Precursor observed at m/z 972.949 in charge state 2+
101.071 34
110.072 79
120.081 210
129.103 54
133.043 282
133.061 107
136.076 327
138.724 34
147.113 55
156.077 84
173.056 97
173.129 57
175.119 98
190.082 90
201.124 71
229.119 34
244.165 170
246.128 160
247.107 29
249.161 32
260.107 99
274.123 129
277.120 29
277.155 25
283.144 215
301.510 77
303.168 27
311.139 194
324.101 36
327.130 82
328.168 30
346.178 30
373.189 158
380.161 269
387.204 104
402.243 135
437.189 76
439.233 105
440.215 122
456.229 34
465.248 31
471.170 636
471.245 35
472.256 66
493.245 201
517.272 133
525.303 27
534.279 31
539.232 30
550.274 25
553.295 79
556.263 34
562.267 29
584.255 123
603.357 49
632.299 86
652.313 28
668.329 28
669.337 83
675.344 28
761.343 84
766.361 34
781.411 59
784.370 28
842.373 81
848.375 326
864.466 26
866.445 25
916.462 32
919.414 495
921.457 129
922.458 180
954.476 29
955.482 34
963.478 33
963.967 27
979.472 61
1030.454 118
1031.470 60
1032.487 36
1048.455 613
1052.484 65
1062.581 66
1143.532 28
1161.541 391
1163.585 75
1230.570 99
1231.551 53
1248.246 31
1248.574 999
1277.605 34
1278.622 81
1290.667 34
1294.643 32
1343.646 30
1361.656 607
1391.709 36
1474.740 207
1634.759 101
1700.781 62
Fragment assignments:
ion	m/z
y1	175.119
y3	402.243
y4	517.272
y5	632.299
y6	761.343
y7	848.375
y8	919.414
y9	1048.455
y10	1161.541
y11	1248.574
y12	1361.656
y13	1474.740
y14	1634.759
b2	311.139
b3	471.170
b4	584.255
b6	784.370
y9-H2O	1030.454
y10-H2O	1143.532
y11-H2O	1230.570
y11-NH3	1231.551
y12-H2O	1343.646
b6-H2O	766.361
a2	283.144
a4	556.263
int LS-CO	173.129
int LS	201.124
int DL	229.119
int C(cam)I-CO	246.128
int C(cam)I	274.123
int YC(cam)	324.101
int C(cam)IL	387.204
int YC(cam)I	437.189
int YC(cam)IL	550.274
F immonium	120.081
C(cam) immonium	133.043
Y immonium	136.076
Proposed sequence: FYC(cam)ILSLEASEDDLNR
P(correct): 0.90
PTMs: carbamidomethylation on C3 | Chemical formula: C84H129N21O30S | Cleavages seen: 13 of 15 | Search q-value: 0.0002 | Source protein: Ubiquitin protein ligase E3 component n-recognin 4 (UBR4, A0A8V0ZKZ2) | Residues: 914-929

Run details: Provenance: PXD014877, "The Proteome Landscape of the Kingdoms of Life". The sample: organism: Gallus gallus; fraction: high-pH fraction 7. The digesting enzyme was trypsin. Spectra were acquired by HCD fragmentation; the instrument was Q Exactive.